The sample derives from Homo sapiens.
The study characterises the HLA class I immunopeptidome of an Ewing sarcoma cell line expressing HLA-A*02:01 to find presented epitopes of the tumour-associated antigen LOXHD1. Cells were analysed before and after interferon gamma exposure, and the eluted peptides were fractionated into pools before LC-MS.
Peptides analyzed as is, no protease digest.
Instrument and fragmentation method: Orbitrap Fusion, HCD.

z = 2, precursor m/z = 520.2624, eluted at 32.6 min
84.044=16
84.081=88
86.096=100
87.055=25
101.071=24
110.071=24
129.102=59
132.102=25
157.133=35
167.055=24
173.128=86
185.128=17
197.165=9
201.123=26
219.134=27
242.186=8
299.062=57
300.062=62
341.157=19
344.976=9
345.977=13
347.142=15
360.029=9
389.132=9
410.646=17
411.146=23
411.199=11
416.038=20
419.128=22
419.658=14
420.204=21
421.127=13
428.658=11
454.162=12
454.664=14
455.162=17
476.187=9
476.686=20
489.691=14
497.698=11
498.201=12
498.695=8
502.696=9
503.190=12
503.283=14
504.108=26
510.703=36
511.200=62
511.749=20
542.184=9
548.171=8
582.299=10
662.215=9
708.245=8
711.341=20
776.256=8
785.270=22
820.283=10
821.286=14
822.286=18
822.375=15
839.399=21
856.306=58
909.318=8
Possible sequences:
- SLQELQHNA (prob. 0.99)
PTMs: none
Mass error: +0.8 ppm
Intensity explained: 30%
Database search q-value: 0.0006
Source protein: Proline and serine-rich protein 1 (PROSER1, Q86XN7)
Position in protein: 887-895
Peaks accounted for:
* 84.04 = immonium E-H2O
* 86.10 = immonium L/I
* 87.06 = immonium N
* 101.07 = immonium Q
* 110.07 = immonium H
* 173.13 = a(2)
* 201.12 = b(2)
* 341.16 = y(3)
* 411.20 = y(7)-H2O 2+
* 420.20 = y(7) 2+
* 511.75 = precursor-NH3 2+
* 582.30 = y(5)
* 711.34 = y(6)
* 822.38 = y(7)-NH3
* 839.40 = y(7)